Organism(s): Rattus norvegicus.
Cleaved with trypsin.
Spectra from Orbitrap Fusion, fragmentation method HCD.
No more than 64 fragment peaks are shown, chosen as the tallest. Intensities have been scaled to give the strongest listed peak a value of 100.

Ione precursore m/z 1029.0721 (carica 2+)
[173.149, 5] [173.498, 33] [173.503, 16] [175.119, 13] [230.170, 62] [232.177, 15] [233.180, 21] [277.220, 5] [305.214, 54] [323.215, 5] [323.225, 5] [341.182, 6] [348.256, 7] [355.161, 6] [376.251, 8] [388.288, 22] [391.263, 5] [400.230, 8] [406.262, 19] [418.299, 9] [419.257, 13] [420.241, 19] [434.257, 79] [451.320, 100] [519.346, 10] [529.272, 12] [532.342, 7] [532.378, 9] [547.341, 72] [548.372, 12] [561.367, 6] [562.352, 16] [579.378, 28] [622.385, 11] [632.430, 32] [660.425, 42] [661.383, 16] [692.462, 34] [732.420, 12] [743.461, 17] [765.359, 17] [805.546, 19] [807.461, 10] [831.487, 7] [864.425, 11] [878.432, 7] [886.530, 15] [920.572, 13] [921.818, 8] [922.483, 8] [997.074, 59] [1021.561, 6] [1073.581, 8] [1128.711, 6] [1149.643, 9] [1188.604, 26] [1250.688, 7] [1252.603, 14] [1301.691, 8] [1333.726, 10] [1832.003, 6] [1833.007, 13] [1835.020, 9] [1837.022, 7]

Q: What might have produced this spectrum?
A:
1. [+304.2071]-ELIM[+15.9949]TNDDILQK[+304.2071], probability 99%

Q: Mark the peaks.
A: cleaved tag (305.214); a1 (406.262); b1 (434.257); y1 (451.320); a2 (519.346); b2 (547.341); y2-H2O (561.367); y2-NH3 (562.352); y2 (579.378); a3 (632.430); b3 (660.425); y3 (692.462); b4-CH4SO (743.461); y4 (805.546); b4 (807.461); y5 (920.572); prec-CH4SO 2+ (997.074); b7-CH4SO (1073.581); y7 (1149.643); b8-CH4SO (1188.604); y8 (1250.688); b8 (1252.603); b9-CH4SO (1301.691); y9-CH4SO (1333.726)

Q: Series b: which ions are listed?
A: b1, b2, b3, b4 and b8.

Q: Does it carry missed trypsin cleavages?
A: Missed cleavages: none.